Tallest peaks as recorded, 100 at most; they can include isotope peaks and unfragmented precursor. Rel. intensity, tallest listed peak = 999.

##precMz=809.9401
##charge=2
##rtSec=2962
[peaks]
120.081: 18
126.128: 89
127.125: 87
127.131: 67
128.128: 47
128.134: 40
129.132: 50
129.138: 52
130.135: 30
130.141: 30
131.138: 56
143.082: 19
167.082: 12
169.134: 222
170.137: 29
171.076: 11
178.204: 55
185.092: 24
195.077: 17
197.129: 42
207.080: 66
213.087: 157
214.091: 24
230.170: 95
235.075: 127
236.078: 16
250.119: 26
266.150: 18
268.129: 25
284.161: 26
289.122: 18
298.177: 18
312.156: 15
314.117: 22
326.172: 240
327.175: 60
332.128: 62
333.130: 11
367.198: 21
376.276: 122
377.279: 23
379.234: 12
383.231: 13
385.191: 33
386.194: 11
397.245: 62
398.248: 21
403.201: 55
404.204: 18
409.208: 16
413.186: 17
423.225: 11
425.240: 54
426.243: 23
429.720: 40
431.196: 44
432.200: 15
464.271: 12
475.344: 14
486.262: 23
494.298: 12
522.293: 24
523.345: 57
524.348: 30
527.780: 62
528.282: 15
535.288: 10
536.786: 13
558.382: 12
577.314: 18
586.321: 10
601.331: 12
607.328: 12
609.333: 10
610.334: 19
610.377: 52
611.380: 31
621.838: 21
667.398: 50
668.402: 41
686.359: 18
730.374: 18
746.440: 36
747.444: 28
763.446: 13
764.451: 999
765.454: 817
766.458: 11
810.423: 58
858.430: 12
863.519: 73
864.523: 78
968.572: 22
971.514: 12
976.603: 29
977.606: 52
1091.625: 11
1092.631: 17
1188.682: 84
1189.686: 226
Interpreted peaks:
mz,ion
376.276,y1
523.345,y2
610.377,y3
667.398,y4
764.451,y5
863.519,y6
976.603,y7
1091.625,y8
1188.682,y9
235.075,b2
332.128,b3
431.196,b4
746.440,y5-18
171.076,b2-64
268.129,b3-64
314.117,b3-18
367.198,b4-64
413.186,b4-18
207.080,a2
403.201,a4
167.082,int(SP-18)
169.134,int(PV-28)
185.092,int(SP)
197.129,int(PV)
213.087,int(PD)
266.150,int(SPV-18)
284.161,int(SPV)
312.156,int(VPD)
326.172,int(PDL)
409.208,int(PVPD)
425.240,int(VPDL)
522.293,int(PVPDL)
120.081,Imm-F
230.170,cleaved tag
126.128,tag reporter
127.125,tag reporter
127.131,tag reporter
128.128,tag reporter
128.134,tag reporter
129.132,tag reporter
129.138,tag reporter
130.135,tag reporter
130.141,tag reporter
131.138,tag reporter
170.137,int(PV-28)+i
214.091,int(PD)+i
236.078,b2+i
327.175,int(PDL)+i
333.130,b3+i
377.279,y1+i
404.204,a4+i
426.243,int(VPDL)+i
432.200,b4+i
524.348,y2+i
611.380,y3+i
668.402,y4+i
747.444,y5-18+i
765.454,y5+i
766.458,y5+2i
864.523,y6+i
Ranking: {"M[+15.9949]SPVPDLVPGSFK[+229.1629]": 0.99}
PTMs: oxidation on M1 and a TMT 6/10/11-plex tag on K13
Molecular formula: C71[13C]4H120N15[15N]O21S
Share of listed intensity explained: 81%
Bonds covered: 11 of 12

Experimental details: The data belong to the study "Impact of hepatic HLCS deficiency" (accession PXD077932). Sample source (organism): Mus musculus. The sample: run type: fraction series; material: liver; genotype: Hlcs floxed; time: 24 h fasted; tmt mix: eGFP-injected control and iCre-injected Hlcs liver knockout; fraction: 2. The proteins underwent trypsin digestion. Fragmentation: HCD; instrument: Orbitrap Fusion Lumos.